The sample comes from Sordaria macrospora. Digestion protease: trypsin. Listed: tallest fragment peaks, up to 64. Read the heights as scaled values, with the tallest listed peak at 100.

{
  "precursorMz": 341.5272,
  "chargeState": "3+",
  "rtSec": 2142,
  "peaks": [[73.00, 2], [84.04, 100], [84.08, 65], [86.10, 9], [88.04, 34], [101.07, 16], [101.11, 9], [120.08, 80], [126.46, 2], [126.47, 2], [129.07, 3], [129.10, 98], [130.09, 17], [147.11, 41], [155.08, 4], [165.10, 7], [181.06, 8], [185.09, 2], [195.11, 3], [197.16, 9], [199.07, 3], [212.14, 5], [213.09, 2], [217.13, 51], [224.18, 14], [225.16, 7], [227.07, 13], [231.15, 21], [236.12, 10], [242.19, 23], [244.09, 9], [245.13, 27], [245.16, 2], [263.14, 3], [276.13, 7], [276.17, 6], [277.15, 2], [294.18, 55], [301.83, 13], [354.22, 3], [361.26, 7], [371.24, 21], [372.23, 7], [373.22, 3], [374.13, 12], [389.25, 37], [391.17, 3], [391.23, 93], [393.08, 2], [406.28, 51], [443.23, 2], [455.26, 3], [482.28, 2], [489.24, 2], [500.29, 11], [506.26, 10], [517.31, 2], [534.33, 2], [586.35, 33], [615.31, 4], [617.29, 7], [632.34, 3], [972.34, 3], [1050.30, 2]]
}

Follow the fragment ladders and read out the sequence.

From precursor m/z 341.5272 and charge 3+, the neutral mass comes to 1021.560 Da.

Series: y; read from: C-terminus; start: water plus a proton (19.018):
y1 147.11: +128.09 = K
y2 294.18: +147.07 = F
y3 391.23: +97.05 = P
y4 506.26: +115.03 = D
Going from the last y ion to the whole peptide (MH+): 516.31 = an unassigned stretch

From a start of one proton (1.007), the b ions read from the N-terminal end:
b2 242.19: +241.18 = perhaps K + L/I (order unknown)
b3 389.25: +147.06 = F
b4 517.31: +128.06 = Q
b5 632.34: +115.03 = D
What remains between the final b ion and the whole peptide (MH+, less water)? 372.22 = an unassigned stretch

Sequence with mass gaps: [gap 241.18]FQDPFK.

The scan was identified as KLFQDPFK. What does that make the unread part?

241.18 Da is KL, whose residues add up to 241.179.
Its calculated mass is 1021.560 Da, and the precursor gives 1021.560.

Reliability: very strong, 99%
Peaks accounted for: 84.04 is immonium Q-NH3 | 84.08 is immonium K-NH3 | 86.10 is immonium L/I | 88.04 is immonium D | 101.07 is immonium Q | 101.11 is a1 | 120.08 is immonium F | 129.10 is y1-H2O | 130.09 is y1-NH3 | 147.11 is y1 | 185.09 is DP-CO internal | 213.09 is DP internal | 217.13 is PF-CO internal | 224.18 is b2-H2O | 225.16 is b2-NH3 | 242.19 is b2 | 244.09 is QD internal | 245.13 is PF internal | 276.13 is FQ internal | 276.17 is y2-H2O | 277.15 is y2-NH3 | 294.18 is y2 | 361.26 is a3 | 371.24 is b3-H2O | 372.23 is b3-NH3 | 373.22 is y3-H2O | 389.25 is b3 | 391.23 is y3 | 489.24 is y4-NH3 | 500.29 is b4-NH3 | 506.26 is y4 | 517.31 is b4 | 615.31 is b5-NH3 | 617.29 is y5-NH3 | 632.34 is b5